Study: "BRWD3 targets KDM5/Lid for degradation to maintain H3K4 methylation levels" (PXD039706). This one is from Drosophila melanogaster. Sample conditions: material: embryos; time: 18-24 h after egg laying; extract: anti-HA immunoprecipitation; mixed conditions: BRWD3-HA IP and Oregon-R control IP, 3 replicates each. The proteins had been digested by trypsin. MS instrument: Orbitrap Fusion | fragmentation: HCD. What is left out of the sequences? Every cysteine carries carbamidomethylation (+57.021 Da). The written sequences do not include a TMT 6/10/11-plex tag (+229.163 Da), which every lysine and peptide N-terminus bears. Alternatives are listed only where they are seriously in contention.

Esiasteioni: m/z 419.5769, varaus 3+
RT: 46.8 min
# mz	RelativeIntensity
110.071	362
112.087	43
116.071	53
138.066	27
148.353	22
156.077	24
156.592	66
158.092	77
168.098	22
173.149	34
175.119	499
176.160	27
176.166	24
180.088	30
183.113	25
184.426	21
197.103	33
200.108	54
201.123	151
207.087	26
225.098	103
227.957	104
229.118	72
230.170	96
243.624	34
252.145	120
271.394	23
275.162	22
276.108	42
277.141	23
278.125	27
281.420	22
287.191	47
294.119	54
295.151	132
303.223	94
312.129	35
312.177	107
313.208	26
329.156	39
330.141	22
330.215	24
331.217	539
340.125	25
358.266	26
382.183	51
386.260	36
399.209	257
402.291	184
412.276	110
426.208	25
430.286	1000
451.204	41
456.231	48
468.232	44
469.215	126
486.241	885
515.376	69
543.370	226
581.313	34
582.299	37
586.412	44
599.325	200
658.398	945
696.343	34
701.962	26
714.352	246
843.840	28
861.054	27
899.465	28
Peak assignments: 430.286: b2 | 658.398: b4 | 486.241: y4 | 331.217: b1 | 175.119: y1 | 110.071: Imm-H | 399.209: y3 | 714.352: y6 | 543.370: b3 | 599.325: y5 | 402.291: a2 | 201.123: int. IS | 295.151: y2-NH3 | 469.215: y4-NH3 | 412.276: b2-H2O | 312.177: y2 | 225.098: int. SH | 230.170: cleaved tag | 303.223: a1 | 158.092: y1-NH3 | 229.118: int. ID | 515.376: a3 | 156.592: y2++ | 294.119: int. SSH-H2O | 200.108: y3++ | 382.183: y3-NH3 | 468.232: y4-H2O | 112.087: Imm-R-NH3 | 582.299: y5-NH3 | 312.129: int. SSH | 243.624: y4++ | 696.343: y6-H2O | 581.313: y5-H2O | 197.103: int. SH-CO | 207.087: int. SH-H2O | 183.113: int. IS-H2O
Candidate: TVIDISSHR
Confidence: firm
Molecular formula: C51[13C]4H94N15[15N]O17; Matched intensity: 86%; Organism: Drosophila melanogaster; Precursor neutral mass: 1255.709 Da; Order taken from the database: none